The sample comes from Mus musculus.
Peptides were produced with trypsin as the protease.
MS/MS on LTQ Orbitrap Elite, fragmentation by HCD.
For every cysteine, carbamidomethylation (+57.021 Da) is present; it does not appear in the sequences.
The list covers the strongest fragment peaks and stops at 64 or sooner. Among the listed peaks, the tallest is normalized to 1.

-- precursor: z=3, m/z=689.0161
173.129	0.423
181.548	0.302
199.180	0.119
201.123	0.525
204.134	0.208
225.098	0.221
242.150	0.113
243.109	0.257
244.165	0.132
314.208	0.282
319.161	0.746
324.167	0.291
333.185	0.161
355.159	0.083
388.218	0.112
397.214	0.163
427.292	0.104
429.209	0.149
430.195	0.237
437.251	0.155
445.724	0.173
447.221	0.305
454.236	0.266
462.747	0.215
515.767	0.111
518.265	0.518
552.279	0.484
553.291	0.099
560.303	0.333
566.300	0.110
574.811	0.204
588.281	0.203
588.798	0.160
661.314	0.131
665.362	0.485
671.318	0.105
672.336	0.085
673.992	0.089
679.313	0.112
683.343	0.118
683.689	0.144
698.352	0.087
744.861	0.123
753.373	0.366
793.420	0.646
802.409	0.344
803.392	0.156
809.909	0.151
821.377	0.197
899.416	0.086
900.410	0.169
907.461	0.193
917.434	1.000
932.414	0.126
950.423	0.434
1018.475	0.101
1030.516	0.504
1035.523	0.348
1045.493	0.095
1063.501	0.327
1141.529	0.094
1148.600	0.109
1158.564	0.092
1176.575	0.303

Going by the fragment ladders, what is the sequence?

Precursor: m/z 689.0161; charge: 3+; neutral mass: 2064.026 Da.

y series (read from the C-terminus; start 19.018, water plus a proton):
y2 204.134: +185.116 = a gap, perhaps G + K
y3 319.161: +115.027 = a mass that would fit D
y4 447.221: +128.060 = Q
y5 560.303: +113.082 = L/I
y7 802.409: +242.106 = a gap, perhaps N + Q
y8 917.434: +115.025 = D
y9 1030.516: +113.082 = L/I
y10 1158.564: +128.048 = Q
Beyond the last y ion, up to the whole peptide (MH+): 906.47 = a gap, not read here

b-ion ladder, read starting at the N-terminus, from a single proton (1.007):
b2 225.098: +224.091 = a gap, perhaps H + S
b3 324.167: +99.069 = V
b4 437.251: +113.084 = L/I
b5 552.279: +115.028 = D
b6 665.362: +113.083 = L/I
b7 793.420: +128.058 = Q
b8 907.461: +114.041 = N
b9 1035.523: +128.062 = Q
b10 1148.600: +113.077 = L/I

Reading, N- to C-terminus: {224.091}VLDLQNQLD{242.106}LQ{115.027}{185.116} (unresolved stretches are given as masses). I and L are not distinguished.

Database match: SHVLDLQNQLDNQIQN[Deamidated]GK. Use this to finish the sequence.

224.091 = SH (calculated 224.091)
242.106 = NQ (calculated 242.102)
115.027 = N[Deamidated] (calculated 115.027)
185.116 = GK (calculated 185.116)
Peptide mass: 2064.024 Da (calculated).

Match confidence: 0.99
Fragment matches: 204.134 y2, 225.098 b2, 242.150 LQ internal, 243.109 QN internal, 319.161 y3, 324.167 b3, 333.185 b6^2, 397.214 b7^2, 429.209 y4-H2O, 430.195 y4-NH3, 437.251 b4, 445.724 b8-NH3^2, 447.221 y4, 454.236 b8^2, 515.767 y9^2, 518.265 b9^2, 552.279 b5, 560.303 y5, 566.300 b10-NH3^2, 574.811 b10^2, 665.362 b6, 683.343 parent-NH3^3, 744.861 b13-NH3^2, 753.373 b13^2, 793.420 b7, 802.409 y7, 809.909 b14^2, 899.416 y8-H2O, 900.410 y8-NH3, 907.461 b8, 917.434 y8, 1030.516 y9, 1035.523 b9, 1148.600 b10, 1158.564 y10